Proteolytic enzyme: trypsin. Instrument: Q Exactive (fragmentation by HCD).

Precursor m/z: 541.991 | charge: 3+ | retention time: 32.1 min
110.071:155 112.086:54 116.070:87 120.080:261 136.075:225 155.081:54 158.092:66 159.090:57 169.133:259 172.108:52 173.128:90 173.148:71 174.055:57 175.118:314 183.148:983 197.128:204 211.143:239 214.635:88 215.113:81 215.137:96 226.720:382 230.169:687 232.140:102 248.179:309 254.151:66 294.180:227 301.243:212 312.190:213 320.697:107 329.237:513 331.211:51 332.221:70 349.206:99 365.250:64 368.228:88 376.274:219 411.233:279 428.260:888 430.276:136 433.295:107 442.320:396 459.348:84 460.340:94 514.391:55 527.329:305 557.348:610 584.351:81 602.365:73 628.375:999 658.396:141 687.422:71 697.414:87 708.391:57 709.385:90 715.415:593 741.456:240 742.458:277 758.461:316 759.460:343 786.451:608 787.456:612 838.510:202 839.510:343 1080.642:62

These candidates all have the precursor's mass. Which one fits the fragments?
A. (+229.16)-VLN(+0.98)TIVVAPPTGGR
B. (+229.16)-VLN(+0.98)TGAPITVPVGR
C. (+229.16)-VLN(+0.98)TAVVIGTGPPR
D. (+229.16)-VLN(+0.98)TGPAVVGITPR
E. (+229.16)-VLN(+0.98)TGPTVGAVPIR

Answer: B
For the b and y ions, the match counts are 6 for A, 15 for B, 7 for C, 7 for D and 6 for E.

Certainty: confident
Explained peaks: {"628.375": "y6", "183.148": "int PI-CO", "428.260": "y4", "230.169": "whole tag", "787.456": "b6 13C", "557.348": "b3", "786.451": "b6", "715.415": "b5", "329.237": "b1", "442.320": "b2", "758.461": "a6", "175.118": "y1", "527.329": "y5", "411.233": "y4-NH3", "169.133": "int VP-CO", "741.456": "y7", "211.143": "int PI", "294.180": "int PIT-H2O", "312.190": "int PIT", "301.243": "a1", "197.128": "int VP", "838.510": "y8", "658.396": "b4", "232.140": "y2", "215.137": "int IT", "214.635": "y4²⁺", "215.113": "y2-NH3", "687.422": "a5", "158.092": "y1-NH3", "254.151": "int PVG", "112.086": "imm(R-NH3)", "331.211": "y3"}